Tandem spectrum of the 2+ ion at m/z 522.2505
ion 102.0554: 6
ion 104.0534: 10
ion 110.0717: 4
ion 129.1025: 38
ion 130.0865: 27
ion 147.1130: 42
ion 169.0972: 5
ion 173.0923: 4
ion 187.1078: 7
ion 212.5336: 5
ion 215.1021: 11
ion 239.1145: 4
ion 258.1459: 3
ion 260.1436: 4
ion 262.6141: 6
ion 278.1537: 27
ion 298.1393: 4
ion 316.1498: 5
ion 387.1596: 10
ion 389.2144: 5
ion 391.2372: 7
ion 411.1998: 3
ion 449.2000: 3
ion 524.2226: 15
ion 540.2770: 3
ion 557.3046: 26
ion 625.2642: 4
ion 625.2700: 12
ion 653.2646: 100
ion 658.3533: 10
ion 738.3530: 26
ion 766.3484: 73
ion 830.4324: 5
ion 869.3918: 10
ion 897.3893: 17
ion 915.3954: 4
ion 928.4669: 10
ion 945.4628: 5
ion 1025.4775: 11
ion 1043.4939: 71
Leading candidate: DRDHELMK
Posterior probability: 0.99
PTMs: none
Precursor error: -0.1 ppm
Explained intensity: 81%
Backbone bonds with an ion: 6 of 7
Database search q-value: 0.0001
Protein match: Histidine--tRNA ligase (hisS, O32039)
Location: 212-219
Species: Bacillus subtilis
Precursor neutral mass: 1042.486 Da
Order not fixed by the main ion series: R2-D3
Peak identities: 102.0554 = E immonium | 104.0534 = M immonium | 110.0717 = H immonium | 129.1025 = y1-H2O | 130.0865 = y1-NH3 | 147.1130 = y1 | 260.1436 = y2-H2O | 262.6141 = b4²⁺ | 278.1537 = y2 | 387.1596 = b3 | 391.2372 = y3 | 449.2000 = b7²⁺ | 524.2226 = b4 | 625.2700 = a5 | 653.2646 = b5 | 738.3530 = a6 | 766.3484 = b6 | 869.3918 = a7 | 897.3893 = b7 | 928.4669 = y7 | 1043.4939 = precursor

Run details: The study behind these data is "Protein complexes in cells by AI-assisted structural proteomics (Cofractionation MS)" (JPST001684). The sample material stems from Bacillus subtilis subsp. subtilis str. 168. The proteins had been digested by trypsin. Spectra were acquired on Q Exactive.